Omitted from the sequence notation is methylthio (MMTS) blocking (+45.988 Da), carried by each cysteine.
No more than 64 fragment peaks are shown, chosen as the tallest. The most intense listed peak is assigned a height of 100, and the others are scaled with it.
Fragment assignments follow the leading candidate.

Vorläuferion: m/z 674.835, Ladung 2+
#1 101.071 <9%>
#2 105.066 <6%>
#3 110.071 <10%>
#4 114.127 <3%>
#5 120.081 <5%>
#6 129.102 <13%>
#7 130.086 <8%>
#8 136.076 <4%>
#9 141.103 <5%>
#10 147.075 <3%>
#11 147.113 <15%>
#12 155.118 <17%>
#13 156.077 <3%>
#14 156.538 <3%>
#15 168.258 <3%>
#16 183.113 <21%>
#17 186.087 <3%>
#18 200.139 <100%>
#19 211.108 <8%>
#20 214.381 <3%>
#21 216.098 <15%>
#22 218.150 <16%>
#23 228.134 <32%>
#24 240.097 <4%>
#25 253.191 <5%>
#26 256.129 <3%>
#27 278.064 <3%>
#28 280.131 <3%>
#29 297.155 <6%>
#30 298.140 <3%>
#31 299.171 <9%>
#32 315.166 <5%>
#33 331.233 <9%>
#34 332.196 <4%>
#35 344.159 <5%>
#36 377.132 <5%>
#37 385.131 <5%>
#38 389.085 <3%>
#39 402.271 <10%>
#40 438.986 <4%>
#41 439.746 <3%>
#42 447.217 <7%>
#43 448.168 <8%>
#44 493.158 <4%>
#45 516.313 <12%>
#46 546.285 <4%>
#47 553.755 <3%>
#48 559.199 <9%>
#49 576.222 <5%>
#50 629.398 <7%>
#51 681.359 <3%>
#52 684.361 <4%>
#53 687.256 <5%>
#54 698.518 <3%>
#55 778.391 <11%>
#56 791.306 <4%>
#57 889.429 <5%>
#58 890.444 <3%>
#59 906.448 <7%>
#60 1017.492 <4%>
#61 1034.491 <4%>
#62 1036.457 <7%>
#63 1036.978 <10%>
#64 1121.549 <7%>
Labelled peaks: 200.139 -> a2, 228.134 -> b2, 218.150 -> y2, 216.098 -> SQ internal, 147.113 -> y1, 129.102 -> y1-H2O, 516.313 -> y5, 778.391 -> y7, 402.271 -> y4, 101.071 -> Imm-Q, 299.171 -> LNA internal, 331.233 -> y3, 448.168 -> CLNA internal, 130.086 -> y1-NH3, 211.108 -> b2-NH3, 906.448 -> y8, 629.398 -> y6, 1121.549 -> y10, 297.155 -> b3-H2O, 315.166 -> b3, 377.132 -> CLN internal, 889.429 -> y8-NH3, 344.159 -> SQQ internal, 1017.492 -> y9-NH3, 278.064 -> QC internal, 298.140 -> b3-NH3, 186.087 -> NA internal
Ranking:
1. NLSQQCLNALAK (confidence 0.99)
Modified residues: only the fixed ones; Chemical formula: C55H97N17O18S2; Explained intensity: 63%; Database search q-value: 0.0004; Observed mass: 1347.655 Da; Order not fixed by the main ion series: N1-L2

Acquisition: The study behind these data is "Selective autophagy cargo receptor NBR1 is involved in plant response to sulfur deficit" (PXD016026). Organism of origin: Arabidopsis thaliana. The proteins were cleaved with trypsin. Fragment spectra were generated by HCD and measured on LTQ Orbitrap Velos.